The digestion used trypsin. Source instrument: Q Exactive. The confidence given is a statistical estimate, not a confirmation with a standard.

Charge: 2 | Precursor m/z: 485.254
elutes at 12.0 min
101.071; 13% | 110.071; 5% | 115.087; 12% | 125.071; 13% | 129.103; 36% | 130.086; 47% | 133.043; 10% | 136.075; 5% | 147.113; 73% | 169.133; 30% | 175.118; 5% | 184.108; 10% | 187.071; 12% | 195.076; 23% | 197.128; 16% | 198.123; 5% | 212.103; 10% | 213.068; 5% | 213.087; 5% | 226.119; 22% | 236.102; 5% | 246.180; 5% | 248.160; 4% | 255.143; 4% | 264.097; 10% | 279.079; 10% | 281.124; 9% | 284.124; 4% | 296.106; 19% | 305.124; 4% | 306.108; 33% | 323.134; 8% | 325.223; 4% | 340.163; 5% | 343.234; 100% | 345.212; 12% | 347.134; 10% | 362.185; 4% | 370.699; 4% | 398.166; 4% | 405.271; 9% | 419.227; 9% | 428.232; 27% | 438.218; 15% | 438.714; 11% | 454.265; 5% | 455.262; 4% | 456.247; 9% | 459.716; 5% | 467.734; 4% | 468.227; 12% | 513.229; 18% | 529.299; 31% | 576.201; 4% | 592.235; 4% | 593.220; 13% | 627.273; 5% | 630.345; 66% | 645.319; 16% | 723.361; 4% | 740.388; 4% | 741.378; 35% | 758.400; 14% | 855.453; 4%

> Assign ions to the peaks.
y1 +K = 147.113 | y2 +V = 246.180 | y3 +P = 343.234 | y5 +GE = 529.299 | y6 +T = 630.345 | y7 +Q = 758.400 | y8 +P = 855.453 | y8 2+ = 428.232 | b2 +NP = 212.103 | b3 +Q = 340.163 | b6 +TGE = 627.273 | y1-H2O = 129.103 | y1-NH3 = 130.086 | y3-H2O = 325.223 | y4-H2O = 454.265 | y7-H2O = 740.388 | y7-NH3 = 741.378 | y7-H2O 2+ = 370.699 | y8-H2O 2+ = 419.227 | b2-NH3 = 195.076 | b3-NH3 = 323.134 | a2 = 184.108 | internal-PV-CO = 169.133 | internal-GE = 187.071 | internal-PV = 197.128 | internal-PQ-CO = 198.123 | internal-PQ = 226.119 | internal-GEP = 284.124 | internal-PQTGE = 513.229 | imm(Q) = 101.071

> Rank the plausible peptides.
  NPQTGEPVK [almost certain]

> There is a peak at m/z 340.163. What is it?
Peak at m/z 340.163, assigned b3: the first 3 residues (NPQ), charge 1+.

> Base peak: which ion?
What appears at m/z 343.234 is y3, namely the last 3 residues (PVK), charge 1+.